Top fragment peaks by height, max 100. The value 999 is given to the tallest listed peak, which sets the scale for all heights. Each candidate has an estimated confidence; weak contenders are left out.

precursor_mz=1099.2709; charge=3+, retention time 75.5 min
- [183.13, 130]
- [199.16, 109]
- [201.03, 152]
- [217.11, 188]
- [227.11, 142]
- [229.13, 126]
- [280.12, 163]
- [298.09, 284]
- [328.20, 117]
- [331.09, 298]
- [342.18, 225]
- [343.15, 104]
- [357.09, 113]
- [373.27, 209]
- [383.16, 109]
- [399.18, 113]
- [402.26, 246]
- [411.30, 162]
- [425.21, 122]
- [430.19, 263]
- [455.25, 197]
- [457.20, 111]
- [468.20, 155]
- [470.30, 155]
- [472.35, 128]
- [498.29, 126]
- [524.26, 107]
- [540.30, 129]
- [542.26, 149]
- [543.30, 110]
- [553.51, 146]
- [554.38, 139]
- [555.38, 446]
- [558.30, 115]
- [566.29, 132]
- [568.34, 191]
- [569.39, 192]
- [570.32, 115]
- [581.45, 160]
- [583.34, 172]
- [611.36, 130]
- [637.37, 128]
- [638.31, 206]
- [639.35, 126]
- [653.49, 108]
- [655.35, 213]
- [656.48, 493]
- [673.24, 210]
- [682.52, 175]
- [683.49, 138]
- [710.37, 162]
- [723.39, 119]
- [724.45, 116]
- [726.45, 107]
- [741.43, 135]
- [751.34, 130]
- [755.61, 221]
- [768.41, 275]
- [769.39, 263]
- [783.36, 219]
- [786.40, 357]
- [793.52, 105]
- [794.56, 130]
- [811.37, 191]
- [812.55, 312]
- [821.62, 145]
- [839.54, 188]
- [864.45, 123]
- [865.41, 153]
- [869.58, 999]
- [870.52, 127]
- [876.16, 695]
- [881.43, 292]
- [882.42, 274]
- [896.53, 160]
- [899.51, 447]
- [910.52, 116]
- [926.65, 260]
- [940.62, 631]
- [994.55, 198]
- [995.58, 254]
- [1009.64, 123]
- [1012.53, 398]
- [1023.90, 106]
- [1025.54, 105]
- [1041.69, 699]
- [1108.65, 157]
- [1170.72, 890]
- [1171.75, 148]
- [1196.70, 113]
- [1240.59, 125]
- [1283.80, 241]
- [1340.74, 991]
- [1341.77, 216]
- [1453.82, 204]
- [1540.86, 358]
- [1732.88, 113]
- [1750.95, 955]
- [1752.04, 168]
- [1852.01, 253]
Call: SENVQDLLLLDVTPLSLGIETAGGVM[+57.0215]TVLIK (confidence 0.30); else SENVQDLLLLDVTPLSLGIE[+57.0215]TAGGVMTVLIK (confidence 0.05)
Same sequence; the site is what is uncertain.
Precursor neutral mass: 3294.791 Da
Fragment matches (top candidate):
| m/z | ion |
|---|---|
| 199.16 | b2-H2O |
| 217.11 | b2 |
| 331.09 | b3 |
| 373.27 | y3 |
| 430.19 | b4 |
| 472.35 | y4 |
| 540.30 | b5-H2O |
| 555.38 | y5-H2O |
| 558.30 | b5 |
| 638.31 | y12++ |
| 655.35 | b6-H2O |
| 673.24 | b6 |
| 723.39 | y14++ |
| 768.41 | b7-H2O |
| 786.40 | b7 |
| 869.58 | b16++ |
| 881.43 | b8-H2O |
| 899.51 | b8 |
| 994.55 | b9-H2O |
| 1012.53 | b9 |
| 1240.59 | b11 |
| 1540.86 | y29++ |

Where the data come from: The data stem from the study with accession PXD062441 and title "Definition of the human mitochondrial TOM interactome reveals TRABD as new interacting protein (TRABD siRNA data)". The sample originates from Homo sapiens. Recorded for this sample: strain: HEK293 Flp-In T-REx; material: whole cell lysate; medium: SILAC DMEM high glucose with 10% dialyzed FBS; time: 72 h after siRNA transfection; silac mix: TRABD siRNA versus non-targeting siRNA. The proteins had been digested by trypsin. Fragmentation by HCD; spectra measured on Orbitrap Ascend. Fragment masses are of low resolution, good to about 0.5 m/z.